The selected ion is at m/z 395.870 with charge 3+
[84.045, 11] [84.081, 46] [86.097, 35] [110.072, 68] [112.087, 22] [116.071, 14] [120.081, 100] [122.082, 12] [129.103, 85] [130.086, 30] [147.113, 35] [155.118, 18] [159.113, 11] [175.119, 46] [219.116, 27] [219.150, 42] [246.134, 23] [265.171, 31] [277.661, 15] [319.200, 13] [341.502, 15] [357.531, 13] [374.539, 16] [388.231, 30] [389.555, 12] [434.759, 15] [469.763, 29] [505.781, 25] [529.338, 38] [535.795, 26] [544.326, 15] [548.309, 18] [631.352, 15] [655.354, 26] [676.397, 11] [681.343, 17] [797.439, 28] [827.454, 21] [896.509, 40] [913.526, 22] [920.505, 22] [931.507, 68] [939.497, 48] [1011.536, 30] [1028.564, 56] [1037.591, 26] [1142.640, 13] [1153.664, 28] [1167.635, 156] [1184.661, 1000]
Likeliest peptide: M(ox)VTGDHPITAK (90%)
PTMs: oxidation on M1 | Calculated mass: 1184.5860 Da | Share of listed intensity explained: 18% | Cleavages seen: 4 of 10 | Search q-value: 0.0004
Matched peaks: 84.081 imm K-NH3, 86.097 imm L/I, 110.072 imm H, 129.103 y1-H2O, 130.086 y1-NH3, 147.113 y1, 219.116 a2, 265.171 y5 2+, 319.200 y3, 374.539 prec-CH4SO 3+, 529.338 y5, 939.497 y9

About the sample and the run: Derived from Homo sapiens. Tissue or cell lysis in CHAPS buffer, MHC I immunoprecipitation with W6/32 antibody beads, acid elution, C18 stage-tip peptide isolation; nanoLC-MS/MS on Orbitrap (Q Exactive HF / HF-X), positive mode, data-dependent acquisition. Recorded for this sample: extract: MHC class I immunoprecipitated peptides. A protease was not used on the sample before the peptides were measured.